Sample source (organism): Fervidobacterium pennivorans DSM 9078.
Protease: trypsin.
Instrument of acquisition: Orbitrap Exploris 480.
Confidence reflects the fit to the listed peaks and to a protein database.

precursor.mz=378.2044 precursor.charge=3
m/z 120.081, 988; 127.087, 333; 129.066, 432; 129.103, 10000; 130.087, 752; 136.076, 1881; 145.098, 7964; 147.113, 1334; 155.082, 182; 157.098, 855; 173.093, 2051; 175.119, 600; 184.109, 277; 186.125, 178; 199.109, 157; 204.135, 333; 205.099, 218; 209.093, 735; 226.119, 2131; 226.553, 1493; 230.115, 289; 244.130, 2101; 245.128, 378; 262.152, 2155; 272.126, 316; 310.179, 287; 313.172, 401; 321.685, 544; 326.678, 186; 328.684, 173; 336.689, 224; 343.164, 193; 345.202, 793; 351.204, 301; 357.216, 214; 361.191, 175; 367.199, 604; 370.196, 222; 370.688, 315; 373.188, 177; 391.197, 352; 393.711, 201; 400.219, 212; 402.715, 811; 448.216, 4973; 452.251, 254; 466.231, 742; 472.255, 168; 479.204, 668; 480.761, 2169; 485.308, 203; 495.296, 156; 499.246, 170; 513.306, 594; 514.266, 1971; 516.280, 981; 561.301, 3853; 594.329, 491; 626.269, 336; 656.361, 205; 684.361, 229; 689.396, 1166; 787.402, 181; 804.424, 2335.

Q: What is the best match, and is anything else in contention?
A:
1. TAGVDKIGESR (confident)

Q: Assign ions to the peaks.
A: [(175.119, "y(1)"), (262.152, "y(2)"), (391.197, "y(3)"), (448.216, "y(4)"), (561.301, "y(5)"), (689.396, "y(6)"), (345.202, "y(6)^2"), (804.424, "y(7)"), (402.715, "y(7)^2"), (452.251, "y(8)^2"), (480.761, "y(9)^2"), (516.280, "y(10)^2"), (173.093, "b(2)"), (230.115, "b(3)"), (245.128, "y(2)-NH3"), (373.188, "y(3)-H2O"), (336.689, "y(6)-NH3^2"), (787.402, "y(7)-NH3"), (393.711, "y(7)-H2O^2"), (155.082, "b(2)-H2O"), (145.098, "a(2)"), (129.066, "AG internal"), (129.103, "GV-CO internal"), (157.098, "GV internal"), (244.130, "DK internal"), (272.126, "GVD internal"), (343.164, "AGVD internal"), (357.216, "DKI internal"), (400.219, "GVDK internal")]

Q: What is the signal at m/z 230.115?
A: The peak at m/z 230.115 is the ion b(3), which here means the first 3 residues (TAG), charge 1+.

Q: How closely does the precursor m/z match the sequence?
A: +2.6 ppm, based on a calculated m/z of 378.2034.

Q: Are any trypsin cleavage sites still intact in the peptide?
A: It contains 1, located after K6.